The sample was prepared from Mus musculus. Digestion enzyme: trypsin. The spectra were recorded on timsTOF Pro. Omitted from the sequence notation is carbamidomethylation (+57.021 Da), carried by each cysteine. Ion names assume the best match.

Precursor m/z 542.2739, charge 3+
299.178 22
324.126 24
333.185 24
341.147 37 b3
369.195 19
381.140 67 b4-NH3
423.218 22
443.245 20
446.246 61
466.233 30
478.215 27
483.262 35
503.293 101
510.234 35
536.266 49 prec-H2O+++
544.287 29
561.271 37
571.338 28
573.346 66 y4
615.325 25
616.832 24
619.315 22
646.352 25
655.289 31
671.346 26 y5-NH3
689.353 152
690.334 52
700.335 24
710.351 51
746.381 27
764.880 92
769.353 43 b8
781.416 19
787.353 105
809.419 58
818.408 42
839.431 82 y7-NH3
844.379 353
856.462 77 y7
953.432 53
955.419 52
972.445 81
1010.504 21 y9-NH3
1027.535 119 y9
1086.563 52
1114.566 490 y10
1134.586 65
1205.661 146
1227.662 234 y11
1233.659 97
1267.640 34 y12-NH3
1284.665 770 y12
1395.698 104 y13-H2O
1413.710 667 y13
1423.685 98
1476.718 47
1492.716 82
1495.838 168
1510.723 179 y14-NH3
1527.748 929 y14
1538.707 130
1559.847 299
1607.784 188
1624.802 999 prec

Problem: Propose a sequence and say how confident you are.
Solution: PNEGLSGNPADLERR
ID confidence: very high, 99%

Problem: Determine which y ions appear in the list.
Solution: y4, y7, y9, y10, y11, y12, y13 and y14.

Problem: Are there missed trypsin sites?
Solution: The sequence shows 1: after R14.

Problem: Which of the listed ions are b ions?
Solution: b3 and b8.